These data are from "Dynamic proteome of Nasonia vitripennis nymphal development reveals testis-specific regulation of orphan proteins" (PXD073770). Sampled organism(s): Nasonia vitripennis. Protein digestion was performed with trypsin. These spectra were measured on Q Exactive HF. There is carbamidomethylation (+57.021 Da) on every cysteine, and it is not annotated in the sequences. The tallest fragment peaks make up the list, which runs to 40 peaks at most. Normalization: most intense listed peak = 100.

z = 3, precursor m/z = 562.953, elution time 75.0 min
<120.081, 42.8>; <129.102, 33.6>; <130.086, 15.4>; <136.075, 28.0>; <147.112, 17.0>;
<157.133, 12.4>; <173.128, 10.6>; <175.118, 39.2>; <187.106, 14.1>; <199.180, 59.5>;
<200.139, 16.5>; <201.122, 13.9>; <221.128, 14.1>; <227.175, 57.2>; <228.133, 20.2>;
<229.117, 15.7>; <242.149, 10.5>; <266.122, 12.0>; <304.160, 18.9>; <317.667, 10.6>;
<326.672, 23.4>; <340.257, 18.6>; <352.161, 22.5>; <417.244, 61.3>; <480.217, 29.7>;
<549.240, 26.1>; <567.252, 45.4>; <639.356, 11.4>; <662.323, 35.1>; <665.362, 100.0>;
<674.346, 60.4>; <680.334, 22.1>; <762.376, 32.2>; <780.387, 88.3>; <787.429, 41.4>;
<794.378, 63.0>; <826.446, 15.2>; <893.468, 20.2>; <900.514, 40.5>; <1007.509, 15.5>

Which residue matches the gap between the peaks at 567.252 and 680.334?
A residue mass of 113.084, that of leucine or isoleucine (L/I), matches the observed gap of 113.082.

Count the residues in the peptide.
Residue count: 14.

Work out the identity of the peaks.
120.081 (immonium F) | 173.128 (internal SI-CO) | 175.118 (y1) | 187.106 (a2) | 200.139 (internal IN-CO) | 201.122 (internal SI) | 228.133 (internal IN) | 229.117 (internal LD) | 266.122 (internal HQ) | 304.160 (y2) | 352.161 (b3) | 417.244 (y3) | 480.217 (b4) | 549.240 (b5-H2O) | 567.252 (b5) | 662.323 (b6-H2O) | 665.362 (y5) | 680.334 (b6) | 762.376 (y6-H2O) | 780.387 (y6) | 794.378 (b7) | 893.468 (y7) | 1007.509 (y8)

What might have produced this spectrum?
DVHQSINLDTFLER
Match probability: 0.99
Looks chimeric with: LLLLGLDNAGK, charge 2, m/z 563.84; its peaks: 147.112 (y1) | 227.175 (b2) | 340.257 (b3) | 674.346 (y7) | 787.429 (y8) | 900.514 (y9)